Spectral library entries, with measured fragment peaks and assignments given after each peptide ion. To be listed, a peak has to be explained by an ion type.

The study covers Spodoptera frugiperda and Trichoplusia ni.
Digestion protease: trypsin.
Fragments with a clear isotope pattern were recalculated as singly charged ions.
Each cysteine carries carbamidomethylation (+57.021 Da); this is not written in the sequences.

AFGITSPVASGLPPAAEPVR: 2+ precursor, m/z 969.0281
1548.836(22) [y16], 1447.791(20) [y15], 1360.758(81) [y14], 1263.717(6) [y13], 1164.639(29) [y12], 1093.604(31) [y11], 1006.568(22) [y10], 949.550(4) [y9],
836.462(100) [y8], 819.441(10) [y8-NH3], 739.414(7) [y7], 577.300(3) [b6], 571.320(3) [y5], 559.288(5) [b6-H2O], 525.304(4) [internal PVASGL], 500.285(3) [y4],
466.229(7) [internal PPAAE], 412.218(5) [internal PVASG], 389.220(3) [b4], 371.240(21) [y3], 361.223(12) [a4], 355.197(6) [internal SPVA], 329.182(4) [internal ASGL], 284.161(5) [internal SPV],
276.134(31) [b3], 272.159(9) [internal GIT], 268.163(10) [internal PVA], 254.150(7) [internal GIT-H2O], 219.113(13) [b2], 215.139(5) [internal IT], 201.086(3) [internal AE], 197.128(10) [internal PV],
195.113(3) [internal PP], 191.118(9) [a2], 185.092(9) [internal SP], 175.119(9) [y1], 171.113(3) [internal GI], 169.134(9) [internal PV-CO], 143.118(11) [internal GI-CO], 120.081(14) [immonium F]
Confidence: 99%

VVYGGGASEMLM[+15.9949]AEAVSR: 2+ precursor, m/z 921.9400
1580.734(33) [y16-CH4SO], 1481.666(16) [y15], 1424.659(12) [y14], 1417.676(59) [y15-CH4SO], 1367.641(15) [y13], 1360.654(27) [y14-CH4SO], 1310.597(8) [y12], 1303.630(23) [y13-CH4SO],
1246.610(13) [y12-CH4SO], 1239.568(40) [y11], 1175.573(78) [y11-CH4SO], 1152.537(19) [y10], 1088.539(30) [y10-CH4SO], 1023.494(33) [y9], 959.499(43) [y9-CH4SO], 892.458(29) [y8],
828.457(25) [y8-CH4SO], 779.372(36) [y7], 715.371(27) [y7-CH4SO], 632.338(40) [y6], 561.300(19) [y5], 432.257(41) [y4], 361.220(14) [y3], 335.135(10) [internal YGGG],
278.114(14) [internal YGG], 262.151(40) [y2], 243.110(21) [internal GGGA], 216.098(7) [internal GAS], 199.144(71) [b2], 186.088(7) [internal GGA], 175.119(47) [y1], 172.071(7) [internal GGG],
171.149(100) [a2], 136.076(97) [immonium Y]
Confidence: 99%

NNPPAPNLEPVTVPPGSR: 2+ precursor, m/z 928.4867
1627.880(100) [y16], 1609.866(3) [y16-H2O], 1530.827(18) [y15], 1433.778(5) [y14], 1362.738(38) [y13], 1345.712(1) [y13-NH3], 1265.682(1) [y12], 1151.639(3) [y11],
1038.558(7) [y10], 1020.547(1) [y10-H2O], 930.429(1) [b9-NH3], 909.515(30) [y9], 713.393(3) [y7], 622.318(2) [internal PAPNLE], 612.348(2) [y6], 590.331(3) [internal PPAPNL],
513.278(38) [y5], 496.252(5) [y5-NH3], 495.271(1) [y5-H2O], 494.232(1) [b5], 454.229(6) [internal PNLE], 423.200(1) [b4], 416.226(2) [y4], 406.172(3) [b4-NH3],
357.176(1) [internal NLE], 326.146(6) [b3], 325.186(2) [internal PNL], 309.119(5) [b3-NH3], 266.150(26) [internal PPA], 229.093(11) [b2], 212.103(4) [internal NP], 212.067(3) [b2-NH3],
201.098(1) [a2], 195.113(4) [internal PP], 175.119(3) [y1], 169.097(1) [internal PA], 167.118(1) [internal PP-CO]
Confidence: 99%